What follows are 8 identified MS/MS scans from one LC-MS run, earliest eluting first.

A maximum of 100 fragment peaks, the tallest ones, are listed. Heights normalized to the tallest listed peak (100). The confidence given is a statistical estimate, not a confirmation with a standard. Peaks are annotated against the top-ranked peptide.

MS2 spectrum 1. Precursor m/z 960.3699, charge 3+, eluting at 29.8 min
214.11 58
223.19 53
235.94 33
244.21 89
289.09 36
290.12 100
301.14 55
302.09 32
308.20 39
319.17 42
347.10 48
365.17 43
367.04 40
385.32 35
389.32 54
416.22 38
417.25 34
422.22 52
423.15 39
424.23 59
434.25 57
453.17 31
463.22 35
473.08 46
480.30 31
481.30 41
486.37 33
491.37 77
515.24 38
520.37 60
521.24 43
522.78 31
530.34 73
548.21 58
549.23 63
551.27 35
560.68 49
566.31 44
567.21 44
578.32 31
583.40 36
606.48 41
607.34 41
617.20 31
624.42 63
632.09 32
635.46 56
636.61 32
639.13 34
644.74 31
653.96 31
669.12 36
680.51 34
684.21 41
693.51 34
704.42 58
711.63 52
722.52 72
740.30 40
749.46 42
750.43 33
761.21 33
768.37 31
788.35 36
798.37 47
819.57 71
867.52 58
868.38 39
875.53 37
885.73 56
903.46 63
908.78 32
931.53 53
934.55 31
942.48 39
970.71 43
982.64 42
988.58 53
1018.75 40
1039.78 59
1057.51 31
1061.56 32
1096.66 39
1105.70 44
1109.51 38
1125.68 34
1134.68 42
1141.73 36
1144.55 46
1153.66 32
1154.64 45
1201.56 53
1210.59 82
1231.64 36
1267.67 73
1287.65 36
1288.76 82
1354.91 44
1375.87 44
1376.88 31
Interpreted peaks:
- 308.20: b3
- 365.17: b4
- 424.23: y5
- 481.30: y6
- 566.31: b7
- 740.30: b9
- 788.35: y9
- 903.46: b10
- 1096.66: y13
- 1153.66: y14
- 1210.59: y15
- 1267.67: y16
Candidate: GSYGSGGSSYGSGGGSYGSGGGGGGHGSYGSGSSS, firm

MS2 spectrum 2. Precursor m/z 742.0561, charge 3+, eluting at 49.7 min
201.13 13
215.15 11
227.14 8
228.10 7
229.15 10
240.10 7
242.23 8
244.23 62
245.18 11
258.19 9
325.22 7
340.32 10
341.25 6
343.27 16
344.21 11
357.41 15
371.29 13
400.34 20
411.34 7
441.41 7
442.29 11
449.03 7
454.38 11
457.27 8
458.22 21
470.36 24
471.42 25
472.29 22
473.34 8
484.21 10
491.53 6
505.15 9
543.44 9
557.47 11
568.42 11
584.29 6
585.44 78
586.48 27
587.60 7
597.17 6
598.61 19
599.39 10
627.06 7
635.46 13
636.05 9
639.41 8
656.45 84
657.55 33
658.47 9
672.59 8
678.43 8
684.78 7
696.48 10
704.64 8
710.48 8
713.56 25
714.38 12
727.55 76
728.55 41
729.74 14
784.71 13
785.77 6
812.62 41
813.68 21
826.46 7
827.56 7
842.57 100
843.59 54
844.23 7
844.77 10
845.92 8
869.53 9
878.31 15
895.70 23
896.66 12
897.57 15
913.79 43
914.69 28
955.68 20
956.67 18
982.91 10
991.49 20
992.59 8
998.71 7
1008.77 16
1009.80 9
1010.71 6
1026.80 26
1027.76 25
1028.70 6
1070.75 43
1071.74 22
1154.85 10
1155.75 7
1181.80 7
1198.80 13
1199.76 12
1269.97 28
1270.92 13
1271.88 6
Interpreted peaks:
- 244.23: y2
- 357.41: b6^2+
- 371.29: b3
- 400.34: y3
- 454.38: y4-17
- 470.36: b4
- 471.42: y4
- 568.42: y5-17
- 585.44: y5
- 586.48: y5 13C
- 598.61: b5
- 635.46: b11^2+
- 656.45: y6 or y12^2+
- 696.48: b6-17
- 710.48: y7-17
- 713.56: b6
- 714.38: b6 13C
- 727.55: y7
- 728.55: y7 13C
- 812.62: b7
- 813.68: b7 13C
- 842.57: y8
- 843.59: y8 13C
- 878.31: y16^2+
- 955.68: y9
- 991.49: b18^2+
- 998.71: a9
- 1008.77: b9-18
- 1009.80: b9-18 13C
- 1026.80: b9
- 1070.75: y10
- 1071.74: y10 13C
- 1154.85: b10
- 1155.75: b10 13C
- 1181.80: y11-17
- 1198.80: y11
- 1199.76: y11 13C
Candidate: KEIVQDVTLQDLDAANARPQ, firm

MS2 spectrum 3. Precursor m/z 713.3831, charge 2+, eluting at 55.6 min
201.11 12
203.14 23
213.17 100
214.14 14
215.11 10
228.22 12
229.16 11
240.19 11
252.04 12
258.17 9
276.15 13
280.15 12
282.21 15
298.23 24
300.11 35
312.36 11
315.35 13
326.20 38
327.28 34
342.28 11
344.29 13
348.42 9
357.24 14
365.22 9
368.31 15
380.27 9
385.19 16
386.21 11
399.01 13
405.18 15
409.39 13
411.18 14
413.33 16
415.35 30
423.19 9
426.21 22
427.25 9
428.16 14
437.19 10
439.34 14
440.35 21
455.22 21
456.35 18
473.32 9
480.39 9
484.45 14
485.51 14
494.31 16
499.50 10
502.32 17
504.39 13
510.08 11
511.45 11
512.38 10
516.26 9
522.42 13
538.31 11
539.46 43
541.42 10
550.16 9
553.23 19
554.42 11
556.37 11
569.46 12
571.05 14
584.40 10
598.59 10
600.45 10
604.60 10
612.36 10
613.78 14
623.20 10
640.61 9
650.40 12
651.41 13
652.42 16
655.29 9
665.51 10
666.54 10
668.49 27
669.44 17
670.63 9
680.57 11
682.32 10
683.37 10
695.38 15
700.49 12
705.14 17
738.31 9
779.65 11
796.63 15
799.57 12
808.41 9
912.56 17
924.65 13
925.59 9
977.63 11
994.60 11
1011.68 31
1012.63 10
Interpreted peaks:
- 203.14: y2
- 213.17: b2
- 312.36: b3
- 409.39: b4-17
- 415.35: y4
- 502.32: y5
- 511.45: a5
- 522.42: b5-17
- 539.46: b5
- 651.41: b6-17
- 668.49: b6
- 796.63: b7
- 924.65: b8
- 925.59: b8 13C
- 994.60: b9-17
- 1011.68: b9
- 1012.63: b9 13C
Candidate: VLVNIEQQSPDIA, firm

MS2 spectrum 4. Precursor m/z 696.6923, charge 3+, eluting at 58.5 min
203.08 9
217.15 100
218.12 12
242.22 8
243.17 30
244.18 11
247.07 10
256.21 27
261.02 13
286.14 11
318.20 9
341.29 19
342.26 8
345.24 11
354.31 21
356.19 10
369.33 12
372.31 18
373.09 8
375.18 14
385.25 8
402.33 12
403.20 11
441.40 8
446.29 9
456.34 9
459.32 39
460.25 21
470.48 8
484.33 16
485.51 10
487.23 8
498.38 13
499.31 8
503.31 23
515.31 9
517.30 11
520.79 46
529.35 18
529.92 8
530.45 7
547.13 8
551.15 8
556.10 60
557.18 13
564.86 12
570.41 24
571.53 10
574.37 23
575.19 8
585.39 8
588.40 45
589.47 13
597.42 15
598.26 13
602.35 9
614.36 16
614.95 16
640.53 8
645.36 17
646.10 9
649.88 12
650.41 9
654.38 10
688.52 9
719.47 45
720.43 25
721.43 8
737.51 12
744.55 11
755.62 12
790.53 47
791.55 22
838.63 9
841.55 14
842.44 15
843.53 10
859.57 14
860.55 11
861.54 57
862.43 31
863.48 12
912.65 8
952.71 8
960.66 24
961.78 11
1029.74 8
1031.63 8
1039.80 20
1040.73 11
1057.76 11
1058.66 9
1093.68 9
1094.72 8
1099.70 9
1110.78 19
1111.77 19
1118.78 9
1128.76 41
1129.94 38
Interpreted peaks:
- 217.15: y2
- 256.21: b3
- 345.24: y3
- 369.33: b4
- 385.25: y4-17
- 402.33: y4
- 441.40: y5-18
- 459.32: y5
- 484.33: b5
- 529.35: b11^2+
- 556.10: b12-18^2+
- 570.41: y6-18
- 571.53: y6-18 13C
- 588.40: y6
- 589.47: y6 13C
- 597.42: b6
- 719.47: y7
- 720.43: y7 13C
- 737.51: b8-18 or y16-18^2+
- 755.62: b8
- 790.53: y8
- 791.55: y8 13C
- 861.54: y9
- 862.43: y9 13C
- 952.71: b10-18
- 960.66: y10
- 961.78: y10 13C
- 1031.63: y11
- 1057.76: b11
- 1058.66: b11 13C
- 1128.76: b12
Candidate: VVGIDLGTTNSAVAAMEGGKPT, firm

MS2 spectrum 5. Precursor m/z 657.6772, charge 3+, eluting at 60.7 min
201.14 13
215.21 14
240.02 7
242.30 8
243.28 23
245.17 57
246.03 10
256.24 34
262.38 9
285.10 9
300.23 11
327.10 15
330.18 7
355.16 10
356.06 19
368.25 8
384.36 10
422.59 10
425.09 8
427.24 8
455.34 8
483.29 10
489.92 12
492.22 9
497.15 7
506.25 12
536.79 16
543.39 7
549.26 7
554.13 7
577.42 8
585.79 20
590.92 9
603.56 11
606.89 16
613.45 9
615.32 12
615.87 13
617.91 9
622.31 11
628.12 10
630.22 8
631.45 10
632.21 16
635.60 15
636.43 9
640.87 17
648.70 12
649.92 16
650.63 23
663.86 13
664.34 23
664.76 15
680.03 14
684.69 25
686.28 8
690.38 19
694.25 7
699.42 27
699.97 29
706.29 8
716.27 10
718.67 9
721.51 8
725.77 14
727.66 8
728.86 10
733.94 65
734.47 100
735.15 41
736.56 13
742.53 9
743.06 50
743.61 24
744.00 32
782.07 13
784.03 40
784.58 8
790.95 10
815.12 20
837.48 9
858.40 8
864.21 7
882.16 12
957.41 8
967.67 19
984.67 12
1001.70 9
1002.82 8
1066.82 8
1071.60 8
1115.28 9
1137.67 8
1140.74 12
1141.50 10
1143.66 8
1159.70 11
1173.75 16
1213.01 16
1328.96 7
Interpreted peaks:
- 242.30: b6^2+
- 245.17: y2
- 256.24: b3
- 327.10: b4
- 384.36: b5
- 483.29: b6
- 606.89: b13^2+
- 628.12: y13^2+
- 630.22: b7
- 635.60: b14^2+
- 663.86: b15^2+
- 699.42: b16^2+ or b8-18
- 733.94: b17-18^2+
- 743.06: b17^2+
- 858.40: y18^2+
- 864.21: b19^2+
- 967.67: b10
Candidate: VGVAGVM(ox)SHISTGGGASLELL, firm

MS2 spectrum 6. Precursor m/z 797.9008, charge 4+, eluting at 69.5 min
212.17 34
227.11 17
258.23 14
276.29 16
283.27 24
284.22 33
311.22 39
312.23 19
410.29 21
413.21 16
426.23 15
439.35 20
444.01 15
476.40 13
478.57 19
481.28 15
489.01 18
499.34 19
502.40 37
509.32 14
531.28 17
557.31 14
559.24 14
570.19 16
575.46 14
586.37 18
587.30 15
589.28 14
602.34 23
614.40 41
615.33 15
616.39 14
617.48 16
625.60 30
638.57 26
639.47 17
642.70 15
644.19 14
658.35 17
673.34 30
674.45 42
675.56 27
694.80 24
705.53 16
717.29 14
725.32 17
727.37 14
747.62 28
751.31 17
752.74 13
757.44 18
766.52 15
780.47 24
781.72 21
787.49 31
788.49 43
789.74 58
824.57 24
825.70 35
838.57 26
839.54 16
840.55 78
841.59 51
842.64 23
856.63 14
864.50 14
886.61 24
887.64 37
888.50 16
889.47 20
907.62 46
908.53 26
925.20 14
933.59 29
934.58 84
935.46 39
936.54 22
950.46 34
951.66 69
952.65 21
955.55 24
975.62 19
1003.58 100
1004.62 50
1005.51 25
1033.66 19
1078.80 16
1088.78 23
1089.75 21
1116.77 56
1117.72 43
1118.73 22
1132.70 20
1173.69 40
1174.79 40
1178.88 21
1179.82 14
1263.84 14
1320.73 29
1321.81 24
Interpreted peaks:
- 258.23: b2
- 502.40: b8^2+
- 614.40: b5
- 615.33: b5 13C
- 625.60: y12^2+
- 673.34: y6
- 747.62: y14^2+
- 824.57: y16^2+
- 840.55: b7
- 841.59: b7 13C
- 907.62: y8
- 908.53: y8 13C
- 975.62: a8
- 1003.58: b8
- 1004.62: b8 13C
- 1116.77: b9
- 1117.72: b9 13C
- 1132.70: b20-18^2+
- 1178.88: y11
- 1179.82: y11 13C
Candidate: RTENLPEYIFYDGPPFATGLPHYGHILA, firm

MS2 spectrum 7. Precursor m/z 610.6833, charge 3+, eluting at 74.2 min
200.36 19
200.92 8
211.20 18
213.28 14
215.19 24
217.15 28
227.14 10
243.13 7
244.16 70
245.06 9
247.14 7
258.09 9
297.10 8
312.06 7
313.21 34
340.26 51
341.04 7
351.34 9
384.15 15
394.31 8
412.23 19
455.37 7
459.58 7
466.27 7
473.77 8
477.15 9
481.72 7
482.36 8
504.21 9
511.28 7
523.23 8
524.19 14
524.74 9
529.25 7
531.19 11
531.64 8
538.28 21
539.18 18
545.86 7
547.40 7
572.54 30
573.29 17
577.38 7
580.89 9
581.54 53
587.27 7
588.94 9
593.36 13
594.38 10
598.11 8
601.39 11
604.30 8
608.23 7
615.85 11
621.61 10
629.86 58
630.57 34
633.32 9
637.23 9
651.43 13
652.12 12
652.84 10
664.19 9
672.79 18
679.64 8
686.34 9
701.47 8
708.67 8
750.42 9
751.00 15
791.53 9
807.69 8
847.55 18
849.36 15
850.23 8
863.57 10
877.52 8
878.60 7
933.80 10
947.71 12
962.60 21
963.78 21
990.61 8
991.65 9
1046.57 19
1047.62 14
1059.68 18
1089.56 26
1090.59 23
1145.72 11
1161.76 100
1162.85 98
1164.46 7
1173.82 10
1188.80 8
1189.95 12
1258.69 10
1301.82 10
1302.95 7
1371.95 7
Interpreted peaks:
- 217.15: y2
- 313.21: b3
- 394.31: b4-18
- 412.23: b4
- 511.28: b5
- 572.54: y5 or b11-18^2+
- 581.54: b11^2+
- 629.86: b12^2+
- 651.43: y6-18 or y12-18^2+
- 686.34: b13^2+
- 751.00: b14^2+
- 807.69: b15^2+
- 1046.57: b10
- 1047.62: b10 13C
- 1161.76: b11
- 1258.69: b12
Candidate: AQLVVIAHDVDPIELVV, firm

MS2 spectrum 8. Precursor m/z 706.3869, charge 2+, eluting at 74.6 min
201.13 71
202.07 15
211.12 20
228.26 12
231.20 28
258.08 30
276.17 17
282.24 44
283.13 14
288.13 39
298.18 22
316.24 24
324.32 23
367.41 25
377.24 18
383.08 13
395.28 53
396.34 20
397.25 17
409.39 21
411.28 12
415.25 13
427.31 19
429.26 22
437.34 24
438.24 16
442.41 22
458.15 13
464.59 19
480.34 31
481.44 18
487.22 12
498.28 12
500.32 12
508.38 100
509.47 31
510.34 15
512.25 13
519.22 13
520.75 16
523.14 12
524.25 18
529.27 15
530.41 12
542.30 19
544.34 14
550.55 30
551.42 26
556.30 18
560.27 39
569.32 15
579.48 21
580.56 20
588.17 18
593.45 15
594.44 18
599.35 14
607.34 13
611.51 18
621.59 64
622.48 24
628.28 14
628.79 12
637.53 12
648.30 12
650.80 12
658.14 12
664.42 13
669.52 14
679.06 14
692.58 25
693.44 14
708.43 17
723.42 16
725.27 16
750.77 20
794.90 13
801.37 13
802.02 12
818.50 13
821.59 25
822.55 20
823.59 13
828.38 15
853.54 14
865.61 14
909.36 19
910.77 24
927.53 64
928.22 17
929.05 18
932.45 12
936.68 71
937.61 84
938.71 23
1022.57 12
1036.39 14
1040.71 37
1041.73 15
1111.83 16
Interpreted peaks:
- 201.13: y2-18
- 276.17: y3
- 282.24: b3
- 377.24: y4
- 395.28: b4
- 396.34: b4 13C
- 508.38: b5
- 509.47: b5 13C
- 621.59: b6
- 622.48: b6 13C
- 692.58: b7
- 693.44: b7 13C
- 821.59: b8
- 936.68: b9
Candidate: APLLIIAEDVTGEA, good

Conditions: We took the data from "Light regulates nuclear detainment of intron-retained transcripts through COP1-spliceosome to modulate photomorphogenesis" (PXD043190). Sampled organism(s): Arabidopsis thaliana. Conditions of this sample: genotype: DCS4 overexpression (Flag tag); treatment: immunoprecipitation bait DCS4 (Flag tag). Proteins were proteolysed with trypsin. Fragment spectra were generated by HCD and measured on Orbitrap Fusion. Fragment tolerance: 0.5 m/z.